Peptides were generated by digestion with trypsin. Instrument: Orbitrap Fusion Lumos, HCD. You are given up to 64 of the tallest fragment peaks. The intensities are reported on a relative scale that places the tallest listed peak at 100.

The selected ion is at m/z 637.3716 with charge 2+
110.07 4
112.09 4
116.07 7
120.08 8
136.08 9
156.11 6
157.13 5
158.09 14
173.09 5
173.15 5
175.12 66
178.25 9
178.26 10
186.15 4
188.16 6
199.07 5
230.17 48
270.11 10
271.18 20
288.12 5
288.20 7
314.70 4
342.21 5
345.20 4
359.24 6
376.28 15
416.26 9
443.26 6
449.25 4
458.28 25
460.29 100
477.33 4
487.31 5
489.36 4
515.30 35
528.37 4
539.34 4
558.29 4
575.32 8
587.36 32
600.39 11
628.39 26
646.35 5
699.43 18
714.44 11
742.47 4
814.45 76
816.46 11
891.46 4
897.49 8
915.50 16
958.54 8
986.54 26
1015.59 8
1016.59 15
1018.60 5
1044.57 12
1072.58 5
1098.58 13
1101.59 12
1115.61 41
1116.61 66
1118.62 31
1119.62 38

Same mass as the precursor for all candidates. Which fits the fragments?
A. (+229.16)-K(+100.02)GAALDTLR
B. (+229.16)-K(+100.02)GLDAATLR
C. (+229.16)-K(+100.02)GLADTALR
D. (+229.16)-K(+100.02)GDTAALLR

Option C.

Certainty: 90%
Annotated peaks:
112.09: immonium R-NH3
158.09: y1-NH3
173.09: internal TA
175.12: y1
230.17: tag ion
270.11: internal ADT-H2O
271.18: y2-NH3
288.12: internal ADT
288.20: y2
342.21: y3-NH3
359.24: y3
443.26: y4-NH3
449.25: b6-H2O 2+
458.28: b1
460.29: y4
487.31: a2
515.30: b2
558.29: y5-NH3
575.32: y5
600.39: a3
628.39: b3
646.35: y6
699.43: b4
814.45: b5
816.46: y8
897.49: b6-H2O
915.50: b6
958.54: a7
986.54: b7